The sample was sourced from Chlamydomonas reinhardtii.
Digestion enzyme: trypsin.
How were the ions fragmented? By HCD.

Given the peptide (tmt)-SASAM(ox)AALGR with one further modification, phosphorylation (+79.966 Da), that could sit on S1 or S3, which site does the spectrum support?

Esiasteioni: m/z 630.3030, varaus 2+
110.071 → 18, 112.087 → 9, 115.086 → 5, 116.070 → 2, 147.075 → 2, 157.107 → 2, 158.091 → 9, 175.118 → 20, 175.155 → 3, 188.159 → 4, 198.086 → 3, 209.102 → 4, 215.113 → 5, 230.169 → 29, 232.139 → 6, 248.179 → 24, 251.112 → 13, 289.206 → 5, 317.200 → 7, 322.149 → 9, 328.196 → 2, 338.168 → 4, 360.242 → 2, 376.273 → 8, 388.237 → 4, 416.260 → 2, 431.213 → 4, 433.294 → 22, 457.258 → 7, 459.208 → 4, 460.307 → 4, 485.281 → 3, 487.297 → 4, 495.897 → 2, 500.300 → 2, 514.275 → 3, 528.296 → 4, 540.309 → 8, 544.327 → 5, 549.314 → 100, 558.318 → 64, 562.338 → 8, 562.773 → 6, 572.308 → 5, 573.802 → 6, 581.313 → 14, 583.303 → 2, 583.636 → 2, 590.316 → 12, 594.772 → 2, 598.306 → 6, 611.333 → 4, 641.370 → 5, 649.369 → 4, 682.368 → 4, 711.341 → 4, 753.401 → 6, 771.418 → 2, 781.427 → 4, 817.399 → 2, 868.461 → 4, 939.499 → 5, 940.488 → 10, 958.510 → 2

S3 bears the modification, and the peptide is (tmt)-SAS(ph)AM(ox)AALGR. Take b1 at 317.200 and b2 at 388.237: this evidence fits S3 and not S1.

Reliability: 99%
Peak assignments:
- y1, 175.118
- y2, 232.139
- y4, 416.260
- y5, 487.297
- b1, 317.200
- b2, 388.237
- y1-H2O, 157.107
- y1-NH3, 158.091
- y2-NH3, 215.113
- y3-NH3, 328.196
- y7-CH4SO, 641.370
- b3-H3PO4, 457.258
- b4-H3PO4, 528.296
- b7-H3PO4, 817.399
- a1, 289.206
- a2, 360.242
- precursor-H3PO4++, 581.313
- precursor-CH4SO++, 598.306
- Imm-R-NH3, 112.087
- whole tag, 230.169